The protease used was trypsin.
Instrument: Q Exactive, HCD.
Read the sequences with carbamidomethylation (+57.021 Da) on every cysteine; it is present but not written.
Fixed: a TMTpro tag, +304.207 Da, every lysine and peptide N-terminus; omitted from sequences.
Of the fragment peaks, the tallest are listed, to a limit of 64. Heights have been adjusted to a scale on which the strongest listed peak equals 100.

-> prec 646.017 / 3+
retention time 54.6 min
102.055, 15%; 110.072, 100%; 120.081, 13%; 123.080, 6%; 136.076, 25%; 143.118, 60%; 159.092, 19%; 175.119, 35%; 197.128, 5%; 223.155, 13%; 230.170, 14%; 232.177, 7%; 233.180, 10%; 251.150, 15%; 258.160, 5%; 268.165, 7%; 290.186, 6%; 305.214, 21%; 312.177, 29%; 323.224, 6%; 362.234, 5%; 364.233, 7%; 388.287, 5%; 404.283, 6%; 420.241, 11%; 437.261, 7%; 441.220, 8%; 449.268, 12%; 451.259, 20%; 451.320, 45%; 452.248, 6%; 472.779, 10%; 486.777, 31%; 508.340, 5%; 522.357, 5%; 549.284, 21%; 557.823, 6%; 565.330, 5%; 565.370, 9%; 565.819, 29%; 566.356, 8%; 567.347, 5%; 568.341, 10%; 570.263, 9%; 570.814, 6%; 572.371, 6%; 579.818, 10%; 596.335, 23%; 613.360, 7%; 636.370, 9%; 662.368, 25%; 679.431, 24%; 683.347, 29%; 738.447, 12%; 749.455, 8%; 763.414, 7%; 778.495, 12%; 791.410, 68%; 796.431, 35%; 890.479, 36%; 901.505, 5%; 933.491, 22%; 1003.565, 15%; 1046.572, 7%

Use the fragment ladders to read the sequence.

Given a precursor m/z of 646.017 and a charge of 3+, the neutral mass equals 1935.029 Da.

y fragments, read from the C-terminus, starting with one water and one proton (19.018):
y1 175.119: +156.101 = R
y2 312.177: +137.058 = H
y3 441.220: +129.043 = E
y4 570.263: +129.043 = E
y5 683.347: +113.084 = L/I
y6 796.431: +113.084 = L/I
y7 933.491: +137.060 = H
y8 1046.572: +113.081 = L/I
Difference between MH+ and the last y ion: 889.46 = a stretch that the mass alone does not identify

The b series goes from the N-terminus, and its starting value is a proton (1.007):
b1 420.241: +419.234 = D with the terminal +304.21
b2 549.284: +129.043 = E
b3 662.368: +113.084 = L/I
b4 791.410: +129.042 = E
b5 890.479: +99.069 = V
b6 1003.565: +113.086 = L/I

DELEVIHLIEEHR is the matched peptide, and its calculated mass is 1935.039 Da. The masses do not tell L from I, so that choice is not read from the ladders.

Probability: 99%
Peak labels: 175.119 = y1 | 312.177 = y2 | 441.220 = y3 | 570.263 = y4 | 683.347 = y5 | 796.431 = y6 | 933.491 = y7 | 1046.572 = y8 | 420.241 = b1 | 549.284 = b2 | 662.368 = b3 | 791.410 = b4 | 890.479 = b5 | 1003.565 = b6 | 570.814 = b7²⁺ | 763.414 = a4 | 223.155 = int IH-CO | 251.150 = int IH | 364.233 = int IHL | 102.055 = imm E | 110.072 = imm H | 305.214 = tag ion